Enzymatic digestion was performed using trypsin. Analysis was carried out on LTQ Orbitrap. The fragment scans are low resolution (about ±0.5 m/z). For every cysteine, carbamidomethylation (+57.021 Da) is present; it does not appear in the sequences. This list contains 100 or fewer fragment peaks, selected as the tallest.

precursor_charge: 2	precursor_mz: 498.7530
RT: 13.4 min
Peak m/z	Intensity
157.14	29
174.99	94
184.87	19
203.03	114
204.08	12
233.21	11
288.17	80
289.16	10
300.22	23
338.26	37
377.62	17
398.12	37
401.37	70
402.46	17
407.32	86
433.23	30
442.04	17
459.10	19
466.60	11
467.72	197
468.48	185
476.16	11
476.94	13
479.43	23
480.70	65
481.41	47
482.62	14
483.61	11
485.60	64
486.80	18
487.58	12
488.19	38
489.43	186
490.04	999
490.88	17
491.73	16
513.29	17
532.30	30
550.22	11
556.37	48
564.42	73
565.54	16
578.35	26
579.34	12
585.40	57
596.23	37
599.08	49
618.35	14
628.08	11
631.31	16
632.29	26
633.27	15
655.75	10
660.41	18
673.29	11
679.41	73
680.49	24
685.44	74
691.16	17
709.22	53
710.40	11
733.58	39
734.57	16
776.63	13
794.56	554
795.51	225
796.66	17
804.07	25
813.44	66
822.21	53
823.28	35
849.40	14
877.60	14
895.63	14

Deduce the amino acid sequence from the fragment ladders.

At charge 2+, a precursor m/z of 498.7530 gives a neutral mass of 995.491 Da.

From a start of water plus a proton (19.018), the y ions read from the C-terminal end:
y2 288.17: +269.15 = a mass that would fit L/I + R
y3 401.37: +113.20 = L/I
y4 564.42: +163.05 = Y
y5 679.41: +114.99 = D
y6 794.56: +115.15 = D
Subtracting the last y ion from MH+: 201.94 = a mass that would fit A + M, or D + S, or T + T

For the b series, read from the N-terminus and start from a proton (1.007):
b2 203.03: +202.02 = a mass that would fit A + M, or D + S, or T + T
b4 433.23: +230.20 = a mass that would fit D + D, or E + T, or M + V
b5 596.23: +163.00 = Y
b6 709.22: +112.99 = L/I
b7 822.21: +112.99 = L/I
From the last b ion to the whole peptide (MH+ - H2O): 156.28 = R

These steps get as far as <gap 202.02>DDYLLR, leaving the gaps open. I and L are not distinguished.

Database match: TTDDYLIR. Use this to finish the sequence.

The gap of 202.02 is TT, calculated 202.095.
Total: 995.492 Da calculated, 995.491 Da from the precursor.

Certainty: 99%
Assignments: 288.17 -> y(2), 401.37 -> y(3), 564.42 -> y(4), 679.41 -> y(5), 794.56 -> y(6), 203.03 -> b(2), 433.23 -> b(4), 596.23 -> b(5), 709.22 -> b(6), 822.21 -> b(7), 157.14 -> y(1)-H2O, 300.22 -> b(3)-H2O, 174.99 -> y(1) or a(2), 490.04 -> prec-H2O++, 402.46 -> y(3) 13C, 565.54 -> y(4) 13C, 680.49 -> y(5) 13C, 710.40 -> b(6) 13C, 795.51 -> y(6) 13C, 823.28 -> b(7) 13C